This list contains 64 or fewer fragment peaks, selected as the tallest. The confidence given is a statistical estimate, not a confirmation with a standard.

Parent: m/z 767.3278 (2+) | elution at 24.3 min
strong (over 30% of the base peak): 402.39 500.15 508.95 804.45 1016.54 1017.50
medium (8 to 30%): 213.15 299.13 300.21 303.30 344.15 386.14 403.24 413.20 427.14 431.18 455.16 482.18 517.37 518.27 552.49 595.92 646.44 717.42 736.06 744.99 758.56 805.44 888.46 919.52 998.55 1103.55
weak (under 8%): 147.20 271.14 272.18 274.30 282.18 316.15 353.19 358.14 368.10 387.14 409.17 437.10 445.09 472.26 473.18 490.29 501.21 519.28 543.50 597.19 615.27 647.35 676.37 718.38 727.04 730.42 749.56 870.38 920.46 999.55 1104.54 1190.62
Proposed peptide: C[Nethylmaleimide]DSSPDSAEDVRK
ID confidence: 99%
Elemental formula: C60H96N18O27S; Calculated mass: 1532.6413 Da; Precursor mass error: -0.2 ppm; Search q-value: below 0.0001; Observed mass: 1532.641 Da; Order not fixed by the main ion series: C1-D2
Peaks accounted for:
ion	m/z
y1	147.20
y2	303.30
a2	316.15
b2	344.15
y3	402.39
b3-18	413.20
b3	431.18
a4	490.29
b4-18	500.15
y9^2+	508.95
y4	517.37
b4	518.27
b4 isotope	519.28
y10^2+	552.49
y11^2+	595.92
b5-18	597.19
b5	615.27
y5	646.44
y5 isotope	647.35
y6	717.42
y6 isotope	718.38
b6	730.42
prec-18^2+	758.56
y7	804.45
y7 isotope	805.44
b8-18	870.38
b8	888.46
y8	919.52
y8 isotope	920.46
y9-18	998.55
y9	1016.54
y10	1103.55
y10 isotope	1104.54
y11	1190.62

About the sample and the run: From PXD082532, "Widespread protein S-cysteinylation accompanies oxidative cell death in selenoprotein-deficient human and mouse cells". The study covers Homo sapiens and Mus musculus. Sample details: extract: in-gel tryptic digest. Proteolysis: trypsin. Acquired on Orbitrap Fusion Lumos with HCD. Fragment masses are of low resolution, good to about 0.5 m/z.